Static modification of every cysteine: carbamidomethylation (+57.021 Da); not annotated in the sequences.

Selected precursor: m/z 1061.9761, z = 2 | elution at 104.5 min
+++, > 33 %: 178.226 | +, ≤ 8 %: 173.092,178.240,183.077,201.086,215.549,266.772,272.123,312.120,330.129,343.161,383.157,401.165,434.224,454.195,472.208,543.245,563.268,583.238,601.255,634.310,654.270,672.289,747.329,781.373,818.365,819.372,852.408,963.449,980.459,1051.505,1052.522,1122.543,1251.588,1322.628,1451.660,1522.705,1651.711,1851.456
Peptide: EAEAAEAEAEAAQAFAEEASK (prob. 99%)
Molecular formula: C88H135N23O38 | Calculated mass: 2121.9338 Da | Precursor error: +1.8 ppm | Matched intensity: 46% | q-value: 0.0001 | Organism: Arabidopsis thaliana | Neutral mass: 2121.938 Da | Order not shown by the fragments: E1-A2, E18-K21
Assignments: y4 = 434.224; y5 = 563.268; y6 = 634.310; y7 = 781.373; y8 = 852.408; y9 = 980.459; y10 = 1051.505; y11 = 1122.543; y12 = 1251.588; y13 = 1322.628; y14 = 1451.660; y15 = 1522.705; b2 = 201.086; b3 = 330.129; b4 = 401.165; b5 = 472.208; b6 = 601.255; b7 = 672.289; y9-NH3 = 963.449; b2-H2O = 183.077; b3-H2O = 312.120; b4-H2O = 383.157; b5-H2O = 454.195; b6-H2O = 583.238; b7-H2O = 654.270; a2 = 173.092; int. AEA = 272.123; int. AEAA = 343.161

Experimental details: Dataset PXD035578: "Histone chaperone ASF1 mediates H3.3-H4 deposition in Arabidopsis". The sample derives from Arabidopsis thaliana. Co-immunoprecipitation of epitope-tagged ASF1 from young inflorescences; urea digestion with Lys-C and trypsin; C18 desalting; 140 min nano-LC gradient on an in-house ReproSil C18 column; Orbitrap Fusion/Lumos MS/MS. Recorded for this sample: strain: Col-0; method: IP-MS, 140 min gradient, Orbitrap. The proteins underwent trypsin digestion. Precursors were fragmented using HCD.